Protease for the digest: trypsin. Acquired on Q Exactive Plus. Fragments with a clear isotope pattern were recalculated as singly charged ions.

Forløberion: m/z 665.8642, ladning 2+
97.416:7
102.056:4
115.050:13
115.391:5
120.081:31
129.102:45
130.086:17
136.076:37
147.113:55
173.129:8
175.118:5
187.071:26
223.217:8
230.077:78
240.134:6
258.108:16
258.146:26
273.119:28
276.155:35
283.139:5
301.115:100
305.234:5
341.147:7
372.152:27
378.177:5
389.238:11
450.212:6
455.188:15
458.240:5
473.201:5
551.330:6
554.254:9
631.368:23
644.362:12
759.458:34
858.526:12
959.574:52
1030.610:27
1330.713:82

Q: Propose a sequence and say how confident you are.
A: [Carbamyl]-ADAATVKELLEK
P(correct): 90%
Not ruled out: none

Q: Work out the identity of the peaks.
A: imm(E) at 102.056 | b1 at 115.050 | y1-H2O at 129.102 | y1-NH3 at 130.086 | y1 at 147.113 | int(DA) at 187.071 | b2 at 230.077 | int(DAA) at 258.108 | y2-H2O at 258.146 | a3 at 273.119 | y2 at 276.155 | b3 at 301.115 | b4 at 372.152 | y3 at 389.238 | b5-H2O at 455.188 | b5 at 473.201 | y10 2+ at 551.330 | b6-H2O at 554.254 | y5 at 631.368 | y6 at 759.458 | y7 at 858.526 | y8 at 959.574 | y9 at 1030.610 | precursor at 1330.713

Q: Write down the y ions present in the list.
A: y1, y2, y3, y5, y6, y7, y8, y9 and y10.